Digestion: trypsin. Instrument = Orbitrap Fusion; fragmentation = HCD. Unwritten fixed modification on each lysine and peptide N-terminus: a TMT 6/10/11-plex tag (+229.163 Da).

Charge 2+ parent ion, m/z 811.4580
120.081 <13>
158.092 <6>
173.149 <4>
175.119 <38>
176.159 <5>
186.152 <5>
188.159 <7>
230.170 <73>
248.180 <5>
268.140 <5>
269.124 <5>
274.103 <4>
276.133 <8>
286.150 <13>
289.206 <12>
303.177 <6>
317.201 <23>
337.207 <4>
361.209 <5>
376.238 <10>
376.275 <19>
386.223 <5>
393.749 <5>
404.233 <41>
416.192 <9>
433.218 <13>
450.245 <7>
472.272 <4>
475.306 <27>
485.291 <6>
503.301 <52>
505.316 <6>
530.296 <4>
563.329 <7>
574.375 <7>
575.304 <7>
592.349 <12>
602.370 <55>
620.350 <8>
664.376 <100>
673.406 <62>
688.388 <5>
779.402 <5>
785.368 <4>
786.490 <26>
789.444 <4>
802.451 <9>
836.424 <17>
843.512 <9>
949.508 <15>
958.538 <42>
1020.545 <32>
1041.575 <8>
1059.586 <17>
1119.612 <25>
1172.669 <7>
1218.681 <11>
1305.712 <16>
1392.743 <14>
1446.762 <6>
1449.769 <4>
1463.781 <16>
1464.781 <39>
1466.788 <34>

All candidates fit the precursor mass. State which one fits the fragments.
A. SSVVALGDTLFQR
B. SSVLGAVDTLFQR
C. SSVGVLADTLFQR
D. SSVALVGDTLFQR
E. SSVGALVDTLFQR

A = SSVVALGDTLFQR. The b and y ion matches total 22 for A, 18 for B, 16 for C, 18 for D and 16 for E.

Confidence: confident
Fragment ions: imm(F) 120.081, y(1)-NH3 158.092, y(1) 175.119, cleaved tag 230.170, int(GDT) 274.103, int(FQ) 276.133, y(2)-NH3 286.150, a(1) 289.206, y(2) 303.177, b(1) 317.201, a(2) 376.238, b(2)-H2O 386.223, b(2) 404.233, y(3)-NH3 433.218, y(3) 450.245, a(3) 475.306, b(3)-H2O 485.291, b(3) 503.301, y(4) 563.329, a(4) 574.375, b(4) 602.370, y(5) 664.376, b(5) 673.406, y(6) 779.402, b(6) 786.490, precursor-H2O++ 802.451, y(7) 836.424, b(7) 843.512, y(8) 949.508, b(8) 958.538, y(9) 1020.545, b(9)-H2O 1041.575, b(9) 1059.586, y(10) 1119.612, b(10) 1172.669, y(11) 1218.681, y(12) 1305.712